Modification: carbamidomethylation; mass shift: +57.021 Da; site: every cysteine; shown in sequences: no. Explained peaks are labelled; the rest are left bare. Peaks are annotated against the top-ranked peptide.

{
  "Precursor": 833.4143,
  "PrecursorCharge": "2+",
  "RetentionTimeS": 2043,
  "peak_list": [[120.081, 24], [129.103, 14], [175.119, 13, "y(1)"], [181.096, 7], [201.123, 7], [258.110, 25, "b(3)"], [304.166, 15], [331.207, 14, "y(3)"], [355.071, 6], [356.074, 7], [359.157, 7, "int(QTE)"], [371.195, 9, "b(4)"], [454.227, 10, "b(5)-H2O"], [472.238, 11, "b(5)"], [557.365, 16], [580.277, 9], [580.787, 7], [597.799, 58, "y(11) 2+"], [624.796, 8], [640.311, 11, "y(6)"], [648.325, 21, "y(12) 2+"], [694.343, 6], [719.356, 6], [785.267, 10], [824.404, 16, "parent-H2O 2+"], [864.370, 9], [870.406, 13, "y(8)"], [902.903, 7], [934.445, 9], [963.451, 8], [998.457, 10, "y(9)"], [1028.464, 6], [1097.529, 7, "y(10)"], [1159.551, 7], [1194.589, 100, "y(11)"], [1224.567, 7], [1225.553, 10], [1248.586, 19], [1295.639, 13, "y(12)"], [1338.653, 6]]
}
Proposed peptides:
1. AGELTPVQTEHGDGVR (firm)
Chemical formula: C69H112N22O26
Calculated mass: 1664.8118 Da
Precursor neutral mass: 1664.814 Da
Peptide ends: one end was not made by the enzyme

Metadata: Proteolysis was carried out with trypsin. Fragmentation: HCD; instrument: LTQ Orbitrap Elite.